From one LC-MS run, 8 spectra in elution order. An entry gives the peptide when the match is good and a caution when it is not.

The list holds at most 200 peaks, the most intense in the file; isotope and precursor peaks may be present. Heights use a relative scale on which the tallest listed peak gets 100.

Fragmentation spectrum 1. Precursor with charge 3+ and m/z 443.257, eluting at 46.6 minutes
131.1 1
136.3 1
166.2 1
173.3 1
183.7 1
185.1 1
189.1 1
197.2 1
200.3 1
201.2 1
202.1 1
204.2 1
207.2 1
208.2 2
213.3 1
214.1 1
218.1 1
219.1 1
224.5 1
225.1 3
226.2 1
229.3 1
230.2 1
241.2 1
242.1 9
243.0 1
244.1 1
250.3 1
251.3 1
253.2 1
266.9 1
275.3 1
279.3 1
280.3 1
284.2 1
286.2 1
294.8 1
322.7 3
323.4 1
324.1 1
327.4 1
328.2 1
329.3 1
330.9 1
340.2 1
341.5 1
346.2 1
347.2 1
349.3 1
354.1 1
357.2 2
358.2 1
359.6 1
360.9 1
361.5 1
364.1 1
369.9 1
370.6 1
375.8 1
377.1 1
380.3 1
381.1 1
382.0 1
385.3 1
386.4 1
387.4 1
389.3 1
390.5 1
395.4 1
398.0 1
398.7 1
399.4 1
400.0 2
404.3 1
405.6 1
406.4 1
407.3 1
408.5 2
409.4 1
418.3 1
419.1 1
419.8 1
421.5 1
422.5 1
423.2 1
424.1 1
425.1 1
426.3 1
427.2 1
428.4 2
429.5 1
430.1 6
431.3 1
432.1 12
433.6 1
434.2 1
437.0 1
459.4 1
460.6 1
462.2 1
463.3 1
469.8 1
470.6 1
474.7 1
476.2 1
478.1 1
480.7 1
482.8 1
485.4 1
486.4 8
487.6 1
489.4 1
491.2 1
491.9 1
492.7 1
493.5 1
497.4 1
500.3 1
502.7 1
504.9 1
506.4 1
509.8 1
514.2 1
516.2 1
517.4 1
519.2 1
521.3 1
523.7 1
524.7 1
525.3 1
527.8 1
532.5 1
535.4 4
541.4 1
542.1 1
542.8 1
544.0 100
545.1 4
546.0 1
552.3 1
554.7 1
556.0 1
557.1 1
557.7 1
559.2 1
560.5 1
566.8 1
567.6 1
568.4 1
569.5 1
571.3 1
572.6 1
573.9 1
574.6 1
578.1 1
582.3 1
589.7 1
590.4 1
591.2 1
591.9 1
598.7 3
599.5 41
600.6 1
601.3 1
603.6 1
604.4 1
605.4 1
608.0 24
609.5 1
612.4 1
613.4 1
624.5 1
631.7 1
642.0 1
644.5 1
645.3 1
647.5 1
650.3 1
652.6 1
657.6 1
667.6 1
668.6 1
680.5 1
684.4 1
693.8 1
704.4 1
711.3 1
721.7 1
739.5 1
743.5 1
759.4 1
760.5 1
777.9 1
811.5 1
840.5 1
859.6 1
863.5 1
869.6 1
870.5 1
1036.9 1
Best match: LQDLVDK(cam)LQAK (confidence 0.60) or LQDLVDKLQAK(cam) (confidence 0.05)
The doubt is over which residue is modified.
Marked peaks (first sequence): b2-NH3 225.1 | b2 242.1 | y5²⁺ 322.7 | b3 357.2 | b3 isotope 358.2 | y7²⁺ 430.1 | y8²⁺ 486.4 | y9²⁺ 544.0 | y10-H2O²⁺ 598.7 | y10²⁺ 608.0

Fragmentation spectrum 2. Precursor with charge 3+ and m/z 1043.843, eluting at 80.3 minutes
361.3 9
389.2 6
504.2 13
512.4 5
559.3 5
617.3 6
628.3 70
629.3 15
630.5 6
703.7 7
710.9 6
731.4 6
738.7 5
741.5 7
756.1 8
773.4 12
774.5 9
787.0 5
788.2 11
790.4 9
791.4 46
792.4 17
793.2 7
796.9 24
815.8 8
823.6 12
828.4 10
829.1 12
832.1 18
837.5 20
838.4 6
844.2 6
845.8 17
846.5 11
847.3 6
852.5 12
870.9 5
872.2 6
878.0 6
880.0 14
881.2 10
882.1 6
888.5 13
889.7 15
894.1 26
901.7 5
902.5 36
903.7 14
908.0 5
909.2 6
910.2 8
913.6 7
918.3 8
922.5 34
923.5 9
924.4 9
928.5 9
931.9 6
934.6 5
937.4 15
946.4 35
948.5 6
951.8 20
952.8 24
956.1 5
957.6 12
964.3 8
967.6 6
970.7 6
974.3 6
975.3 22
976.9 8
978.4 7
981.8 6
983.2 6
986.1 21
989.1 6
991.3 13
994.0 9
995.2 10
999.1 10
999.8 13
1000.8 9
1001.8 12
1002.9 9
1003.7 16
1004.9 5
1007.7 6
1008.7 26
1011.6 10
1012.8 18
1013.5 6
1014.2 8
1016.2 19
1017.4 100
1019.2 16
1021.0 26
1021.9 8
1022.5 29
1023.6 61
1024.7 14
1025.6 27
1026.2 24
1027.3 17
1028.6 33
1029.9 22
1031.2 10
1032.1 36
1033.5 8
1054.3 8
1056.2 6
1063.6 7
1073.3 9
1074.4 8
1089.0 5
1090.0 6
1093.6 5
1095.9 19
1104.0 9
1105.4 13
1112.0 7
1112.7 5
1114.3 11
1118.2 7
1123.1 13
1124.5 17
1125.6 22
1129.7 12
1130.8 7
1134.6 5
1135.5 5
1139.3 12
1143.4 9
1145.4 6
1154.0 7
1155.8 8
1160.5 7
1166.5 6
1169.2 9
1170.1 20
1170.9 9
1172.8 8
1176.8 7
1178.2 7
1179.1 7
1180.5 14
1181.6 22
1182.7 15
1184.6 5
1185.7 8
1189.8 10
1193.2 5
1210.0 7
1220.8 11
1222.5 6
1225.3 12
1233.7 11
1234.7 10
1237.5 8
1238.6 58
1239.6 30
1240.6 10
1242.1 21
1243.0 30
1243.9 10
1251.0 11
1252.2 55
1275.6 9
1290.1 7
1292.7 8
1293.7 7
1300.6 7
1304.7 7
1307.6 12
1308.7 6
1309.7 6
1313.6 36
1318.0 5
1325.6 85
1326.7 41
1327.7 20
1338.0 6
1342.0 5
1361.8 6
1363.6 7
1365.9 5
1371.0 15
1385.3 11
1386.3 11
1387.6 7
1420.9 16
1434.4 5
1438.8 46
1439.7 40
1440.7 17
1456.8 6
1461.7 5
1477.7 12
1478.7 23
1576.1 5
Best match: C(cam)DIDIRKDLYAN(deam)NVLSGGTTMYPGIADR (confidence 0.45) or C(cam)DIDIRKDLYANN(deam)VLSGGTTMYPGIADR (confidence 0.25) or C(cam)DIDIRKDLYANNVLSGGTTMYPGIADR picked at isotope +1 (confidence 0.10) or C(cam)DIDIR(cit)KDLYANNVLSGGTTMYPGIADR (confidence 0.10)
Marked peaks (first sequence): b3 389.2 | b4 504.2 | b5 617.3 | y6 628.3 | y6 isotope 629.3 | b6 773.4 | y7 791.4 | y7 isotope 792.4 | b13²⁺ 796.9 | b14²⁺ 846.5 | y8 922.5 | y8 isotope 923.5 | b16²⁺ 946.4 | b18²⁺ 1003.7 | y9 1023.6 | y9 isotope 1024.7 | b19²⁺ 1054.3 | y10 1124.5 | b9 1129.7 | b9 isotope 1130.8 | b21²⁺ or y22-H2O²⁺ 1170.1 | y22²⁺ 1179.1 | y11 1181.6 | y11 isotope 1182.7 | y12 1238.6 | y12 isotope 1239.6 | b10 1292.7 | b10 isotope 1293.7 | y13-H2O 1307.6 | y24²⁺ 1313.6 | y13 1325.6 | y13 isotope 1326.7 | b25²⁺ 1385.3 | b26²⁺ 1420.9 | y14 1438.8 | y14 isotope 1439.7 | b12-NH3 1461.7 | b12 or b27²⁺ 1478.7

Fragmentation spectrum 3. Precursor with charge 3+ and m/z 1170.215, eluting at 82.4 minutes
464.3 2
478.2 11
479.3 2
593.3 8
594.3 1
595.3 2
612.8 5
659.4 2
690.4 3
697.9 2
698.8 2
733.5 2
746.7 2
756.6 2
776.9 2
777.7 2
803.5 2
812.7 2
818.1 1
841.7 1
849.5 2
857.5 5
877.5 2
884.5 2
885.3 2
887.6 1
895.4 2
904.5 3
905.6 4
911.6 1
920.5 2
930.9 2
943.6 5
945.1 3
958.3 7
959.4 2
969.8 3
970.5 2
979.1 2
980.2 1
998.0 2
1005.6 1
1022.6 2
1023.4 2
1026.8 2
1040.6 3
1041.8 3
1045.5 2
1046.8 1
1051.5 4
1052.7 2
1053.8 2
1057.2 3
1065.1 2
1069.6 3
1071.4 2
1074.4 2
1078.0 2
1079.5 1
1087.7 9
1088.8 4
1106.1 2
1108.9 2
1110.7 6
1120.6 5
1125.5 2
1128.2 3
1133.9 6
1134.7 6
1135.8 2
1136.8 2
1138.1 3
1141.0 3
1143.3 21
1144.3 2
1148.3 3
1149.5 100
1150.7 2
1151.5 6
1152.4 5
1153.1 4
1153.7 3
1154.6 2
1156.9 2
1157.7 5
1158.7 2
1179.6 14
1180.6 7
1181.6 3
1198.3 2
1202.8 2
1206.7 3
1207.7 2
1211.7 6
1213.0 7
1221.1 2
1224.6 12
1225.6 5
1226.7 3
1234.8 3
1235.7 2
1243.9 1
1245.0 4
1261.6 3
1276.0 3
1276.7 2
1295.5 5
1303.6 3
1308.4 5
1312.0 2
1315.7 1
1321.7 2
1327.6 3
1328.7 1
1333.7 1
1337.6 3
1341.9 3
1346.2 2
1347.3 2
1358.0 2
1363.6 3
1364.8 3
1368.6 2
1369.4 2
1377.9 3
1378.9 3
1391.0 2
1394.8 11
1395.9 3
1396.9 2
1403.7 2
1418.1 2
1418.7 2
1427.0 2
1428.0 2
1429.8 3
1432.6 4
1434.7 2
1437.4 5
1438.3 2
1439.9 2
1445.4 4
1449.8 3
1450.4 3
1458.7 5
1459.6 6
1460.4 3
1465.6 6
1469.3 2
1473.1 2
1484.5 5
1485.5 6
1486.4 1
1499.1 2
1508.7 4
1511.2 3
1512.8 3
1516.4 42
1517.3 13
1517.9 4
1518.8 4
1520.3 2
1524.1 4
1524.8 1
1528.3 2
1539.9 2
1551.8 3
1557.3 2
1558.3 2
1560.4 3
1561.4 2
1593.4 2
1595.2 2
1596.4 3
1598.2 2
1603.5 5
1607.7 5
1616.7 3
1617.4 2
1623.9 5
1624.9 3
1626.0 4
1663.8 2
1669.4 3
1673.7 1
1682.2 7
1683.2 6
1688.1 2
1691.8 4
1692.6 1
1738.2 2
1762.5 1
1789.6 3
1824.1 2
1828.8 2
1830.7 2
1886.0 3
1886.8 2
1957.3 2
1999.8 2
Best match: FRC(cam)PETLFQPSFIGM(ox)ESAGIHETTYN(deam)SIMK (confidence 0.98)
Share of listed intensity explained: 24% | Cleavages seen: 14 of 29 | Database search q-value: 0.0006
Marked peaks: b3 464.3 | y4 478.2 | y4 isotope 479.3 | y5 593.3 | y5 isotope 594.3 | b5 690.4 | y7 857.5 | b7 904.5 | b8 1051.5 | b8 isotope 1052.7 | y9 1087.7 | y9 isotope 1088.8 | b20²⁺ 1143.3 | b9 1179.6 | b9 isotope 1180.6 | y10 1224.6 | y10 isotope 1225.6 | y11 1337.6 | b11 1363.6 | y12 1394.8 | y12 isotope 1395.9 | b26²⁺ 1516.4 | b13 1623.9 | b13 isotope 1624.9

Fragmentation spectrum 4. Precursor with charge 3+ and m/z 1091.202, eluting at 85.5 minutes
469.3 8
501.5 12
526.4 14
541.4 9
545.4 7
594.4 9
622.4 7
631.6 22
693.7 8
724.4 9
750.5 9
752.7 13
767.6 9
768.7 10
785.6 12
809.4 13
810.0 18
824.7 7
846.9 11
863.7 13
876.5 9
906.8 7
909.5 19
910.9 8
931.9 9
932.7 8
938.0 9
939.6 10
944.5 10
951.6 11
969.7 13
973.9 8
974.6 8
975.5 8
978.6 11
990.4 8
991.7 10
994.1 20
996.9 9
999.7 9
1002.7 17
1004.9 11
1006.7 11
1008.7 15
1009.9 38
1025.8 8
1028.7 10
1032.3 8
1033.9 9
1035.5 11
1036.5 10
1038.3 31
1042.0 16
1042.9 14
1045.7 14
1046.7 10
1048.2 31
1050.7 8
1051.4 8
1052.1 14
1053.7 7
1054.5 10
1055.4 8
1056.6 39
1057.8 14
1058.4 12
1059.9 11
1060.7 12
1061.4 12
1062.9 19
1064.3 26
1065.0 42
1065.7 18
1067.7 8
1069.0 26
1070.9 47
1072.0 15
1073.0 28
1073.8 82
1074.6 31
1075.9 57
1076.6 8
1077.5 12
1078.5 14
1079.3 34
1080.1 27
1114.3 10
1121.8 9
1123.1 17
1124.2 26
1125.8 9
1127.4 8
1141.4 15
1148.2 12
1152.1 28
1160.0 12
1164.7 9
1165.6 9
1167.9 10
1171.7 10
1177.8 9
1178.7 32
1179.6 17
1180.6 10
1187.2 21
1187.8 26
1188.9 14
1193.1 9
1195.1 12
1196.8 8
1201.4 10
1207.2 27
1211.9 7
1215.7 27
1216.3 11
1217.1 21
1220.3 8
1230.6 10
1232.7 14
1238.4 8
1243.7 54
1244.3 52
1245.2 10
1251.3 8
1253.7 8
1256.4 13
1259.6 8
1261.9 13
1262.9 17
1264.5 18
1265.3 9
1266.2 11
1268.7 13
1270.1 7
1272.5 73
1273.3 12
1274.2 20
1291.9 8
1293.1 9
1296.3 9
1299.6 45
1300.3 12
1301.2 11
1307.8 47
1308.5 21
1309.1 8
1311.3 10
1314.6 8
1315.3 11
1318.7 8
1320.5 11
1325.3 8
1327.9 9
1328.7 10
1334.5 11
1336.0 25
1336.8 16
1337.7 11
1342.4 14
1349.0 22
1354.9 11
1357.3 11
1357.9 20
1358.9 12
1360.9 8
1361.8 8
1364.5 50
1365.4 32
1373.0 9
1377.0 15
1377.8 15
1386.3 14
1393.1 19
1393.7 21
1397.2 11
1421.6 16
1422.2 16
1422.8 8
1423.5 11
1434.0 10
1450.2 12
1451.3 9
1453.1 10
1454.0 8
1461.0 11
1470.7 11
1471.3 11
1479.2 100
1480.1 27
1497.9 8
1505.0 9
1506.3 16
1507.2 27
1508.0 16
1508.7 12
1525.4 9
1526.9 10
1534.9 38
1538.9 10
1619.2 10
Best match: EK(cm)NDLQLQVQAEAEGLADAEERC(cam)DQLIK (confidence 0.65)
Marked peaks: b4 545.4 | y14²⁺ 809.4 | y16²⁺ 909.5 | y17²⁺ 973.9 | y18²⁺ 1009.9 | y27³⁺ 1048.2 | y8 1061.4 | y19²⁺ 1073.8 | y20²⁺ 1123.1 | y21²⁺ 1187.2 | y22²⁺ 1243.7 | y23²⁺ 1307.8 | b23²⁺ 1328.7 | y24²⁺ 1364.5 | b24²⁺ 1386.3 | b25²⁺ 1450.2 | y26²⁺ 1479.2

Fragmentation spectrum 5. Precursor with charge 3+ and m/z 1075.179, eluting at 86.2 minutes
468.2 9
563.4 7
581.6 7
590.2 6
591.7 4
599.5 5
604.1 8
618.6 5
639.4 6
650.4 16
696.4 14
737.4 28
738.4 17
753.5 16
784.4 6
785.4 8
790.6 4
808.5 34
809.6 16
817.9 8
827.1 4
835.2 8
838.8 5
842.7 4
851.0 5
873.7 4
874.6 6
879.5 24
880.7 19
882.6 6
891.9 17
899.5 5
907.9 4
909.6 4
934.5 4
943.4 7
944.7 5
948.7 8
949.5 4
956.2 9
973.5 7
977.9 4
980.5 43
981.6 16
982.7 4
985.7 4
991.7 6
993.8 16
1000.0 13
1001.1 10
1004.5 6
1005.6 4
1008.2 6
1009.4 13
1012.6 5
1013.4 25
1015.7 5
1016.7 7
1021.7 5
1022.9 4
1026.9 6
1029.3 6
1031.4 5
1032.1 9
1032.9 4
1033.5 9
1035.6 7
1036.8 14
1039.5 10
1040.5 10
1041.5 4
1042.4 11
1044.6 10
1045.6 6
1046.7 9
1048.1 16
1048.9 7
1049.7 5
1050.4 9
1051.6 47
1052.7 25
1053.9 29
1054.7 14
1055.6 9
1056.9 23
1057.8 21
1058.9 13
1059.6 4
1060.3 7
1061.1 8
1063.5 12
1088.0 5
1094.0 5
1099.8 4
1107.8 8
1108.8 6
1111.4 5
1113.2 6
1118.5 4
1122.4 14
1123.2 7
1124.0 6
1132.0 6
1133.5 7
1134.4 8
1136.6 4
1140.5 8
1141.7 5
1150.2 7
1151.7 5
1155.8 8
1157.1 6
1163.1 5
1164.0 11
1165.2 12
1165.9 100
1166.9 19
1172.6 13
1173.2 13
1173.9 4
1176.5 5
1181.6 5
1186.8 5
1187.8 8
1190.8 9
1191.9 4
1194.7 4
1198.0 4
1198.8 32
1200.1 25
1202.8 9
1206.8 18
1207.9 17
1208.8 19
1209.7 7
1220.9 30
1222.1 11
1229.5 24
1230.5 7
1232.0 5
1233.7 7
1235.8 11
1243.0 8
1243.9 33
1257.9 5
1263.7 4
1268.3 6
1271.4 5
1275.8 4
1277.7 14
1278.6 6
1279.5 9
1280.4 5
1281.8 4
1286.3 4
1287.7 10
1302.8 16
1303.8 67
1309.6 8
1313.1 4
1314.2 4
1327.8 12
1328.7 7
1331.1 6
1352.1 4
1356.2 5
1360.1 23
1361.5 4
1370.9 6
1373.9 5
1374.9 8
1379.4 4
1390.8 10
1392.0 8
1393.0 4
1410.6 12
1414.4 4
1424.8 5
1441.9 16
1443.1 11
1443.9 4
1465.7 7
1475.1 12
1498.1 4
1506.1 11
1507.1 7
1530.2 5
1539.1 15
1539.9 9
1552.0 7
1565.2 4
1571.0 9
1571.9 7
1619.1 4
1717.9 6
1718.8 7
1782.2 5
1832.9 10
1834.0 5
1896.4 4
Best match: DIKEK(cm)LC(cam)YVALDFENEM(ox)ATAASSSSLEK (confidence 0.25) or DIK(cm)EKLC(cam)YVALDFENEM(ox)ATAASSSSLEK (confidence 0.10)
The doubt is over which residue is modified.
Marked peaks (first sequence): y5 563.4 | y6 650.4 | b11²⁺ 696.4 | y7 737.4 | y7 isotope 738.4 | y8 808.5 | y8 isotope 809.6 | y9 879.5 | y18²⁺ 973.5 | y10 980.5 | y10 isotope 981.6 | y11 1051.6 | y11 isotope 1052.7 | b19²⁺ 1173.2 | y12 1198.8 | b20²⁺ 1208.8 | b21²⁺ 1243.9 | b22²⁺ 1287.7 | y13-H2O 1309.6 | y13 1327.8 | y13 isotope 1328.7 | y14 1441.9 | y16 1717.9 | y16 isotope 1718.8 | y17 1832.9 | y17 isotope 1834.0

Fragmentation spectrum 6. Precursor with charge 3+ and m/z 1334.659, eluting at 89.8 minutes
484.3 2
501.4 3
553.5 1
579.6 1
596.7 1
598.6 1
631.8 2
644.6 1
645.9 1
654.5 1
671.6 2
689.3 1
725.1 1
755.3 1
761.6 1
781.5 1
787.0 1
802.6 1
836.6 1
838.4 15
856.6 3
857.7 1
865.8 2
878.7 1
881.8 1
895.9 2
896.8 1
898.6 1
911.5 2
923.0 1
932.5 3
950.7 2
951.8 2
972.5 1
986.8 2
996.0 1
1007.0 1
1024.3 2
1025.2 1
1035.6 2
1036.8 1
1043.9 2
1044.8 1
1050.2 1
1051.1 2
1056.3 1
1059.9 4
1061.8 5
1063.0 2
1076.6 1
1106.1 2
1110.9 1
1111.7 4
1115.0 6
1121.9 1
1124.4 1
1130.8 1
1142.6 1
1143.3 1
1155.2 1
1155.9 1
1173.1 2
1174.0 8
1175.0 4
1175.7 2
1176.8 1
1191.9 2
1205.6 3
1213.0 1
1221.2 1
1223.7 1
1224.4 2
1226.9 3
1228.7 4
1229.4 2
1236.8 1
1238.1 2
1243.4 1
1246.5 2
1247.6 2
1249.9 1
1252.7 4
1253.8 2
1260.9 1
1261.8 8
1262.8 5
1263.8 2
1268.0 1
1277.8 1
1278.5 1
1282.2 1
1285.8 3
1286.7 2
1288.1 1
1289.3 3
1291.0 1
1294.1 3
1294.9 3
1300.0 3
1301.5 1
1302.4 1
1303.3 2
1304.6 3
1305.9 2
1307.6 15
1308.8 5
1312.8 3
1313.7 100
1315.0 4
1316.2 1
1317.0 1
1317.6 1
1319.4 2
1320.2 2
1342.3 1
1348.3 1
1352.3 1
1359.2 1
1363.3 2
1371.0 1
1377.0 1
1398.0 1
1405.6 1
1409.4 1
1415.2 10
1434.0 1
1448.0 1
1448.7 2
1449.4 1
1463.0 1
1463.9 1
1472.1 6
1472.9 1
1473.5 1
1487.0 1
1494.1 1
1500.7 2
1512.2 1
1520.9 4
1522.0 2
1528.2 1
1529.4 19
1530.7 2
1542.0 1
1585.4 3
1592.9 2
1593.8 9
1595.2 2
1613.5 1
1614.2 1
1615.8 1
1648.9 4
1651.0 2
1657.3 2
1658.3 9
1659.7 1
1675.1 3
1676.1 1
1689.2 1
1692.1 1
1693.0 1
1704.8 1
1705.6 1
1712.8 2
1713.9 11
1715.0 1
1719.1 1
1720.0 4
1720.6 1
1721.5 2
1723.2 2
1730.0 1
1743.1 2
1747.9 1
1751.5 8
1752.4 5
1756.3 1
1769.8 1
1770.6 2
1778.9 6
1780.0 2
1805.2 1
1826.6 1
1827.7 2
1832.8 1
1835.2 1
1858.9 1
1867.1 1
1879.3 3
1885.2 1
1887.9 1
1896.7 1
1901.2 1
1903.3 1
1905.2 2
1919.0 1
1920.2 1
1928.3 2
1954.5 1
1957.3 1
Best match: M(ox)VSLLQEKNDLQLQVQAEQDN(deam)LADAEERC(cam)DQLIK (confidence 0.20) or M(ox)VSLLQEKNDLQLQVQAEQDNLADAEERC(cam)DQ(deam)LIK (confidence 0.05)
The doubt is over which residue is modified.
Marked peaks (first sequence): y4 501.4 | b6-NH3 671.6 | y14²⁺ 838.4 | b9 1059.9 | y8 1061.8 | y8 isotope 1063.0 | y10 1261.8 | y10 isotope 1262.8 | b23²⁺ 1313.7 | y24²⁺ 1415.2 | y26²⁺ 1529.4 | b14 1657.3 | b30²⁺ 1751.5

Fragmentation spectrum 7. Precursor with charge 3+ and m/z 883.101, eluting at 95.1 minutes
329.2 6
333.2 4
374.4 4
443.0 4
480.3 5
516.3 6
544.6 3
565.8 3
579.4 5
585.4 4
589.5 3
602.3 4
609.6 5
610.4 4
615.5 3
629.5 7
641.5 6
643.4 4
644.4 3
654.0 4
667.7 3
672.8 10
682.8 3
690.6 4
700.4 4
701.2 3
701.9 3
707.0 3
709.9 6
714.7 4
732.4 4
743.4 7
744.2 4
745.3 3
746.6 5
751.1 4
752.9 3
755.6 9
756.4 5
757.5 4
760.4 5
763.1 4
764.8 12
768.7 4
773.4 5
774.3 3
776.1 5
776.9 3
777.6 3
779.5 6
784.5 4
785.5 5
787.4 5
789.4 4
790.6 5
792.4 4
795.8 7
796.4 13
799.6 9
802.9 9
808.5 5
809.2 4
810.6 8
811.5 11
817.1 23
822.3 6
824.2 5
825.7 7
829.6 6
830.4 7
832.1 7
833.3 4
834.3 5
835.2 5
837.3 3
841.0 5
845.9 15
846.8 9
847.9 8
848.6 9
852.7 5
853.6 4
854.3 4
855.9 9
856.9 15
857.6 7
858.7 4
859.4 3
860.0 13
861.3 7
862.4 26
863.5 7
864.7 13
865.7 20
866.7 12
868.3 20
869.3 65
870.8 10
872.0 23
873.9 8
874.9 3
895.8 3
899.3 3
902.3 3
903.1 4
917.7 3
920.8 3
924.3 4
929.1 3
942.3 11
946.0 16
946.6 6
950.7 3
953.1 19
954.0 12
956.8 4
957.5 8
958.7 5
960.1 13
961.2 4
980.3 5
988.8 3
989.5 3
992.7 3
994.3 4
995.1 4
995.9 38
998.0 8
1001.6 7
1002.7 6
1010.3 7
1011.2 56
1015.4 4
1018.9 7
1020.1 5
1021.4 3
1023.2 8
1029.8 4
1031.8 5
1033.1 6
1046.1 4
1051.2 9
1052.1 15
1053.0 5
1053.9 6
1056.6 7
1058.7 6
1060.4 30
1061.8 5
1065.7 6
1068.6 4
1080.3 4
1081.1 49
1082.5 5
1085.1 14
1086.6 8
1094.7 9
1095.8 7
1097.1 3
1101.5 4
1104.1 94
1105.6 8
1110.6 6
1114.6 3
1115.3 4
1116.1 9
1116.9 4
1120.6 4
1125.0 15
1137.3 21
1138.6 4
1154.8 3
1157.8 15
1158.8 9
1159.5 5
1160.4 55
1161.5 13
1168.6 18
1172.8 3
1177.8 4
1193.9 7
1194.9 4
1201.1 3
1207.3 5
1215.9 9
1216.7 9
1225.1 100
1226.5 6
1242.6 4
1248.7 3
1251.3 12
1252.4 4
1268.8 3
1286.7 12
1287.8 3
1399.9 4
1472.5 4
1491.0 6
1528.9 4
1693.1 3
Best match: AKELWDTLYQLETDK(cam)FEFGEK (confidence 0.50) or AKELWDTLYQLETD(cam)KFEFGEK (confidence 0.20)
The doubt is over which residue is modified.
Marked peaks (first sequence): b3 329.2 | y3 333.2 | y4 480.3 | b6 743.4 | b6 isotope 744.2 | y12²⁺ 764.8 | b13²⁺ 796.4 | y19³⁺ 817.1 | y13²⁺ 845.9 | y15²⁺ 953.1 | b8 957.5 | b8 isotope 958.7 | y17-H2O²⁺ 1094.7 | b9 1120.6 | y18²⁺ 1160.4 | b10 1248.7 | b20²⁺ 1251.3 | y10 1286.7 | y10 isotope 1287.8

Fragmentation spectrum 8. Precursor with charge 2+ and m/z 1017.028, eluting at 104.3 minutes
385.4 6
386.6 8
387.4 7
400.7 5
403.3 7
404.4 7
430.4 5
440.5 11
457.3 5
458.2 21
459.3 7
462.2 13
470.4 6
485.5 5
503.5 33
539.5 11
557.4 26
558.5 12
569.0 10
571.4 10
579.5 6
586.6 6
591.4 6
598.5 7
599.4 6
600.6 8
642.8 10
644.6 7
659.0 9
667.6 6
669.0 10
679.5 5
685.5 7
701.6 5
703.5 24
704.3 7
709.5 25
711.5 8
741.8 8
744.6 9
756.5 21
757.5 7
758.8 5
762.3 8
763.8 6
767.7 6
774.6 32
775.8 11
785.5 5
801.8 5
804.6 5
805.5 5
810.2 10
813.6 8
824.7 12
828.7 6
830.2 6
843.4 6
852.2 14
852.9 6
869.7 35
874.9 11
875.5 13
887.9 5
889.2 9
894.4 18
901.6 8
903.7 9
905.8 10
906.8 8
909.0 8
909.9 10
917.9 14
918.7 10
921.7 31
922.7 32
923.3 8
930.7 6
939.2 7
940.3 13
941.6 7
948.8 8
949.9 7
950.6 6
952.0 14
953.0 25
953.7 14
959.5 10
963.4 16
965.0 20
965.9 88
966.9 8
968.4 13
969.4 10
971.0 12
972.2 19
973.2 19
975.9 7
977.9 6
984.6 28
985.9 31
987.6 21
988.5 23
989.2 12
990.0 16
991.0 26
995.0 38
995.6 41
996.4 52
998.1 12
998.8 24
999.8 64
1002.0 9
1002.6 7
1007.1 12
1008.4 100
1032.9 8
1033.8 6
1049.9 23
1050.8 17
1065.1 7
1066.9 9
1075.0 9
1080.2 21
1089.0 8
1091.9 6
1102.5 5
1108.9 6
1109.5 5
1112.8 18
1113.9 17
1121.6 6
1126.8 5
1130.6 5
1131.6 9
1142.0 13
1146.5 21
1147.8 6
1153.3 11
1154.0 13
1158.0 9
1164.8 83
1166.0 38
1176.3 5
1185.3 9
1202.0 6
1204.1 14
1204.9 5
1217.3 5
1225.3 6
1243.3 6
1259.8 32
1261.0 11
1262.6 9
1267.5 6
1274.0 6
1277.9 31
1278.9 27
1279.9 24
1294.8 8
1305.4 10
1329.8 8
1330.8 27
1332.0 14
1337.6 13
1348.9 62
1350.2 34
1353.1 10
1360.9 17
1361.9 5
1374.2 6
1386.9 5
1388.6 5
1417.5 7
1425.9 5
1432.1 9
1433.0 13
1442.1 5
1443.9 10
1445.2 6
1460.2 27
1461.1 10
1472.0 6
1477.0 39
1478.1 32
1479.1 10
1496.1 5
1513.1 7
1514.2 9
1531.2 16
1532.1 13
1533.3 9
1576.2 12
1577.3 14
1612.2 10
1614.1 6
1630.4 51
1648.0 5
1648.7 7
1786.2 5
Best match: SGELAVQALDQFATVVE(cam)AK (confidence 0.55) or SGELAVQALDQFATVVEAK(cam) (confidence 0.20)
The doubt is over which residue is modified.
Marked peaks (first sequence): y3 404.4 | a5 430.4 | b5-H2O 440.5 | y4-H2O 485.5 | y4 503.5 | b6-H2O 539.5 | b6 557.4 | b6 isotope 558.5 | b7-H2O 667.6 | b7 685.5 | y6 703.5 | y6 isotope 704.3 | b8 756.5 | y7 774.6 | y7 isotope 775.8 | b9 869.7 | y8-H2O 903.7 | y8 921.7 | prec-H2O²⁺ 1008.4 | y9 1049.9 | y9 isotope 1050.8 | b11 1112.8 | y10-NH3 1147.8 | y10 1164.8 | y10 isotope 1166.0 | b12 1259.8 | b12 isotope 1261.0 | y11 1277.9 | y11 isotope 1278.9 | b13 1330.8 | y12 1348.9 | y13 1477.0 | y13 isotope 1478.1 | b15-H2O 1513.1

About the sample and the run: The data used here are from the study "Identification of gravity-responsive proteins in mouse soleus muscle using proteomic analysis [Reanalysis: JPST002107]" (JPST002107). The biological material was derived from Mus musculus. Soleus muscle proteins, apparently split into soluble and insoluble fractions, tryptic digestion, LC-MS/MS data-dependent acquisition on LTQ Orbitrap Elite; Mascot search against UniProt, 1% FDR; label-free quantification in Progenesis. Enzyme used for proteolysis: trypsin. The mass spectrometer used was LTQ Orbitrap Elite, with CID as the fragmentation method. Low-resolution MS/MS; allow 0.5 m/z on fragment masses.